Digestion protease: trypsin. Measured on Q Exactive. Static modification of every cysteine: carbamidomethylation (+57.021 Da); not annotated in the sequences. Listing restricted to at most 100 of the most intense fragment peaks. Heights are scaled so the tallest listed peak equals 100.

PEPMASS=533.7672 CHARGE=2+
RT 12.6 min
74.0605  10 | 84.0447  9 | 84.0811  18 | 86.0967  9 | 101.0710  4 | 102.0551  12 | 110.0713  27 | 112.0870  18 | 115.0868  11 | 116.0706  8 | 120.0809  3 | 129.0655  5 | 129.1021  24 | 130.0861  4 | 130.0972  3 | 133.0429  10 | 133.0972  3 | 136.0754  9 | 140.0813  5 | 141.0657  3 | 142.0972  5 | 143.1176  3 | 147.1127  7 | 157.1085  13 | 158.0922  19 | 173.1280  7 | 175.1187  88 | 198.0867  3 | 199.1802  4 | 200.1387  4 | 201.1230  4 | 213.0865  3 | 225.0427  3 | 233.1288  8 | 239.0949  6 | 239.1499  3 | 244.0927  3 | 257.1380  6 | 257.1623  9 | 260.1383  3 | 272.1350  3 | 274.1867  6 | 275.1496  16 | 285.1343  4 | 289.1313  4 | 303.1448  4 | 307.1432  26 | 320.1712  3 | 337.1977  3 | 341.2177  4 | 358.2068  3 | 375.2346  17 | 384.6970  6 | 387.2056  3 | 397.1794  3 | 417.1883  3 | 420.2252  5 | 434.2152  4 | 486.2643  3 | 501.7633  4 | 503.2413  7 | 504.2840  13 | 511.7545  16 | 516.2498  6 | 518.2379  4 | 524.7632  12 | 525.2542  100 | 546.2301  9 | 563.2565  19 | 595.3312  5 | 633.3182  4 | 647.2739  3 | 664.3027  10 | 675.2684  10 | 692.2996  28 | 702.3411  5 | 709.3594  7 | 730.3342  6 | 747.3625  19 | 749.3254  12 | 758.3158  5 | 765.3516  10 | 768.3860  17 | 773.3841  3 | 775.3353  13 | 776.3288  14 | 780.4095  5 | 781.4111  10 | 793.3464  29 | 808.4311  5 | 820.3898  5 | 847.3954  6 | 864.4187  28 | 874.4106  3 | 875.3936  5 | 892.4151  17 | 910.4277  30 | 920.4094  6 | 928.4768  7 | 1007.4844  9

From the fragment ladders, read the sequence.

Precursor m/z = 533.7672, charge = 2+, neutral mass = 1065.520 Da.

y series from the C-terminal end, starting value H2O + H+ (19.018):
y1 175.1187: +156.1009 = R
y2 274.1867: +99.0680 = V
y3 375.2346: +101.0479 = T
y5 633.3182: +258.0836 = a mass that would fit E + E
y6 747.3625: +114.0443 = N
y7 910.4277: +163.0652 = Y
Interval from the last y ion to the full peptide (MH+): 156.10 = R

b series (read from the N-terminus; start 1.007, a proton):
b2 320.1712: +319.1639 = a mass that would fit R + Y
b3 434.2152: +114.0440 = N
b4 563.2565: +129.0413 = E
b5 692.2996: +129.0431 = E
b6 793.3464: +101.0468 = T
b7 892.4151: +99.0687 = V
(MH+ - H2O) less the final b ion: 156.10 = R

With a calculated mass of 1065.520 Da, RYNEETVR is the matched peptide.

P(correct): 99%
Annotated peaks: 74.0605 immonium T, 84.0447 immonium E-H2O, 102.0551 immonium E, 112.0870 immonium R-NH3, 136.0754 immonium Y, 157.1085 y1-H2O+, 158.0922 y1-NH3+, 173.1280 internal TV-CO, 175.1187 y1+, 201.1230 internal TV, 244.0927 internal NE, 257.1623 y2-NH3+, 274.1867 y2+, 303.1448 b2-NH3+, 320.1712 b2+, 358.2068 y3-NH3+, 375.2346 y3+, 397.1794 b6++, 417.1883 b3-NH3+, 434.2152 b3+, 486.2643 y4-H2O+, 524.7632 parent-H2O++, 525.2542 parent-NH3++, 546.2301 b4-NH3+, 563.2565 b4+, 633.3182 y5+, 664.3027 a5+, 675.2684 b5-NH3+, 692.2996 b5+, 730.3342 y6-NH3+, 747.3625 y6+, 765.3516 a6+, 775.3353 b6-H2O+, 793.3464 b6+, 864.4187 a7+, 874.4106 b7-H2O+, 875.3936 b7-NH3+, 892.4151 b7+, 910.4277 y7+